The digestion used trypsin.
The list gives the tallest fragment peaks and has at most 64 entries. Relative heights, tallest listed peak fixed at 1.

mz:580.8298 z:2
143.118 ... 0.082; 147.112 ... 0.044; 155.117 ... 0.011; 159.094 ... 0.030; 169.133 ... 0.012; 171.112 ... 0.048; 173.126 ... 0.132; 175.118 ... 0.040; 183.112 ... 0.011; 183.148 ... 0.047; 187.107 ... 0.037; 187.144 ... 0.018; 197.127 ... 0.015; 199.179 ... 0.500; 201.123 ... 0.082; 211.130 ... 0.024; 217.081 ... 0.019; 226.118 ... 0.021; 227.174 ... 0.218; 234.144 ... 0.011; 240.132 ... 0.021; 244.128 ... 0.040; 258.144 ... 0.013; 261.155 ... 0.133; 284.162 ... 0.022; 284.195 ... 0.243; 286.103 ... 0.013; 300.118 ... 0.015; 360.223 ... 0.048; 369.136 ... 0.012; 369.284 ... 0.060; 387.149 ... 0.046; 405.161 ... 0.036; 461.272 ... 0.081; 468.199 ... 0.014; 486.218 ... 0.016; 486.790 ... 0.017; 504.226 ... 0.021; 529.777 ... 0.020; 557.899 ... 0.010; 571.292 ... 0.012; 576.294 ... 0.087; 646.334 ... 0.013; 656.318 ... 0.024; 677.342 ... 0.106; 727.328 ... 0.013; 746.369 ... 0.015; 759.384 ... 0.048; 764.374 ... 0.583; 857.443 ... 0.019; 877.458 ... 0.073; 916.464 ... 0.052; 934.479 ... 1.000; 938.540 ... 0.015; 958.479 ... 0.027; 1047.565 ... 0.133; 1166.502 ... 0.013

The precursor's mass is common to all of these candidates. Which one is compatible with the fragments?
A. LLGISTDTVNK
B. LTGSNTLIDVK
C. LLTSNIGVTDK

A.

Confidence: 99%
Explained peaks: 143.118 LG-CO internal, 147.112 y1, 171.112 LG internal, 173.126 IS-CO internal, 183.112 IS-H2O internal, 199.179 a2, 201.123 IS internal, 217.081 TD internal, 227.174 b2, 240.132 GIS-H2O internal, 244.128 y2-NH3, 258.144 GIS internal, 261.155 y2, 284.195 b3, 360.223 y3, 405.161 STDT internal, 461.272 y4, 576.294 y5, 677.342 y6, 746.369 y7-H2O, 764.374 y7, 877.458 y8, 916.464 y9-H2O, 934.479 y9, 1047.565 y10